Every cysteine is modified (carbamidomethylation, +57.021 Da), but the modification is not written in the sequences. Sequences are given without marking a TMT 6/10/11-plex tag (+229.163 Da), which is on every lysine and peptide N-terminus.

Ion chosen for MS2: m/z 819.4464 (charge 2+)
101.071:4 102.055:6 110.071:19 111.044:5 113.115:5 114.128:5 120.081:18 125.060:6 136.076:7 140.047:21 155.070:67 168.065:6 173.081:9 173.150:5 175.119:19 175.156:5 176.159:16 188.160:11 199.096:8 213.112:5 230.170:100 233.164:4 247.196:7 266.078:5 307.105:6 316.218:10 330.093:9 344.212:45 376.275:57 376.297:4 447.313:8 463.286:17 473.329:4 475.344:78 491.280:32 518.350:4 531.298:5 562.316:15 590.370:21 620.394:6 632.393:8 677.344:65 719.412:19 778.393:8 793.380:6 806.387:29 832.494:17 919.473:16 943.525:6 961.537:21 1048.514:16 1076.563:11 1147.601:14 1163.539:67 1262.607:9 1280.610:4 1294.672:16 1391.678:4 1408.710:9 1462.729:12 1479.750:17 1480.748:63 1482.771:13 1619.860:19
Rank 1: NFADELEDVK
Estimated confidence: 99%
Mods: only the fixed ones
Elemental formula: C67[13C]8H118N14[15N]2O24
Monoisotopic mass: 1636.8714 Da
Precursor mass error: +4.2 ppm
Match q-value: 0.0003
From protein: Uncharacterized protein (NEMVEDRAFT_v1g246927, A7SRF6)
Position in protein: 125-134
Taxon: Nematostella vectensis
Stretches of unproven order: none
Ion assignments: 102.055 is imm(E), 120.081 is imm(F), 230.170 is intact tag, 316.218 is a(1)+, 344.212 is b(1)+, 376.275 is y(1)+, 463.286 is a(2)+, 475.344 is y(2)+, 491.280 is b(2)+, 562.316 is b(3)+, 590.370 is y(3)+, 677.344 is b(4)+, 719.412 is y(4)+, 778.393 is a(5)+, 806.387 is b(5)+, 832.494 is y(5)+, 919.473 is b(6)+, 943.525 is y(6)-H2O+, 961.537 is y(6)+, 1048.514 is b(7)+, 1076.563 is y(7)+, 1147.601 is y(8)+, 1163.539 is b(8)+, 1262.607 is b(9)+, 1294.672 is y(9)+

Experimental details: Biological source: Nematostella vectensis. Conditions of this sample: material: decellularized mesoglea (extracellular matrix). Proteolysis: trypsin. Tandem mass spectra were obtained on Q Exactive.